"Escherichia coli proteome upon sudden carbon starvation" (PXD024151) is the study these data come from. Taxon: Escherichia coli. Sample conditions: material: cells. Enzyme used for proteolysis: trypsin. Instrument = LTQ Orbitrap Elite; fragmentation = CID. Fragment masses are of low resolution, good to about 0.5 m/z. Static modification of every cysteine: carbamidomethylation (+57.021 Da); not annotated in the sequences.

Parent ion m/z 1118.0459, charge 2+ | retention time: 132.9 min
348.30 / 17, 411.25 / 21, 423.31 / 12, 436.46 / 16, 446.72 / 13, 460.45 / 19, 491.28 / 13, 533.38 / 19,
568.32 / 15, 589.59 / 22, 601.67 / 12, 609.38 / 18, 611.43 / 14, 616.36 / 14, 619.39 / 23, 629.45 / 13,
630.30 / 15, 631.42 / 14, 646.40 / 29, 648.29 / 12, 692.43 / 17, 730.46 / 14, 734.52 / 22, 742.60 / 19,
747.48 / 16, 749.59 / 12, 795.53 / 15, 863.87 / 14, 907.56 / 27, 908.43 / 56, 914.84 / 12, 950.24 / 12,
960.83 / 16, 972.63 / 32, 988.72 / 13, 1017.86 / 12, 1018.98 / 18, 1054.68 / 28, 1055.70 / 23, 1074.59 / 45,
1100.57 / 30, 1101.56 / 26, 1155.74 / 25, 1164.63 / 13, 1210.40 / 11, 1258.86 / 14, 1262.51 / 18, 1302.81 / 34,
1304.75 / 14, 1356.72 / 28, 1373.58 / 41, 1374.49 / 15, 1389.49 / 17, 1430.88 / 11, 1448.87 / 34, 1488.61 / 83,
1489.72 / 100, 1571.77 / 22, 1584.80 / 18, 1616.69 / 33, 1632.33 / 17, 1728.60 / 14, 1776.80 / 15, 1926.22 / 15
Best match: LTIYQQDAM(ox)TFNFGELAEK
ID confidence: confident
Alternatives: none close
Intensity explained: 37% | Backbone bonds with an ion: 11 of 18 | Protein match: Ribosomal RNA small subunit methyltransferase A (rsmA, Q8XA14) | Residues: 85-103
Fragment ions:
y4 460.45
b4 491.28
y5 589.59
b5 619.39
y6-NH3 629.45
y6 646.40
b6-NH3 730.46
b6 747.48
y8 907.56
y9 1054.68
y9 13C 1055.70
y10 1155.74
b10-NH3 1164.63
y11 1302.81
y12-NH3 1356.72
y12 1373.58
y12 13C 1374.49
y13 1488.61
b13-H2O 1571.77
y14 1616.69